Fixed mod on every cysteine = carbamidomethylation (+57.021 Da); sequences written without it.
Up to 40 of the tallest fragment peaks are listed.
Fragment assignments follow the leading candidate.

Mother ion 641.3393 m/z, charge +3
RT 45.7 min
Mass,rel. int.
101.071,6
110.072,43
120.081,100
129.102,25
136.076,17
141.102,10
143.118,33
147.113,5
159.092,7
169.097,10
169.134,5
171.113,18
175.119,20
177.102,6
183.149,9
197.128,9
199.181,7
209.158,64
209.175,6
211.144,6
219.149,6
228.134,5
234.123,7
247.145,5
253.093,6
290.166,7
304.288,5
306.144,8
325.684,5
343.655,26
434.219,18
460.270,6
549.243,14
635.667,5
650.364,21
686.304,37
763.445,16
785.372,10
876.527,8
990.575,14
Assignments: 175.119 [y1] | 434.219 [y3] | 549.243 [y4] | 686.304 [y5] | 343.655 [y5++] | 785.372 [y6] | 169.097 [b2] | 650.364 [b6] | 325.684 [b6++] | 763.445 [b7] | 876.527 [b8] | 990.575 [b9] | 141.102 [a2] | 635.667 [precursor-NH3+++] | 183.149 [internal PI-CO] | 211.144 [internal PI] | 219.149 [internal FV-CO] | 228.134 [internal LN] | 247.145 [internal FV] | 253.093 [internal HD] | 101.071 [immonium Q] | 110.072 [immonium H] | 120.081 [immonium F]
First choice: APIRPDILNFVHDQMR [0.99]
Backbone bonds with an ion: 10 of 15
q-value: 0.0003
Order not fixed by the main ion series: A1-P2, I3-D6, Q14-M15

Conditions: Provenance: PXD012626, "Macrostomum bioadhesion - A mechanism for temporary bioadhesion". Species sampled: Macrostomum lignano. Sample conditions: strain: DV1. Digestion enzyme: trypsin. Fragmentation by HCD; spectra measured on Q Exactive.